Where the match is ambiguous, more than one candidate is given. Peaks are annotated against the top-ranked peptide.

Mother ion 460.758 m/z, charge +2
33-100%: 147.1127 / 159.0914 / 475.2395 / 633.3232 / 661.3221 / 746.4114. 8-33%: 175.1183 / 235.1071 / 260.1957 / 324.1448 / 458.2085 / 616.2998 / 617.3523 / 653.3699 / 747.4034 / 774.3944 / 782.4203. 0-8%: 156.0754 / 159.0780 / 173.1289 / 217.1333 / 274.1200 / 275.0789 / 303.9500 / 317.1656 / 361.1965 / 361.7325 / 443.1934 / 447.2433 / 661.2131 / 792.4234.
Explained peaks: 147.1127 y1, 159.0914 immonium W, 260.1957 y2, 361.1965 b3, 447.2433 a4, 458.2085 b4-17, 475.2395 b4, 633.3232 a5, 661.3221 b5, 746.4114 a6, 774.3944 b6
Likeliest peptide: RFGNWLK
ID confidence: almost certain
PTMs: none
Chemical formula: C44H65N13O9
Calculated mass: 919.5028 Da
Explained intensity: 77%
Source protein: Isoleucine--tRNA ligase, cytoplasmic (IARS1, P41252)
Position in protein: 444-450
Taxon: Homo sapiens
Measured neutral mass: 919.501 Da

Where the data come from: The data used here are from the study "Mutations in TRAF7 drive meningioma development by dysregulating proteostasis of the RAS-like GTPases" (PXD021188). The biological source of the sample is Homo sapiens. Sample conditions: material: primary meningeal cells; extract: tryptic digest, total proteome. Digestion of the proteins employed trypsin. The spectra were recorded on Q Exactive HF.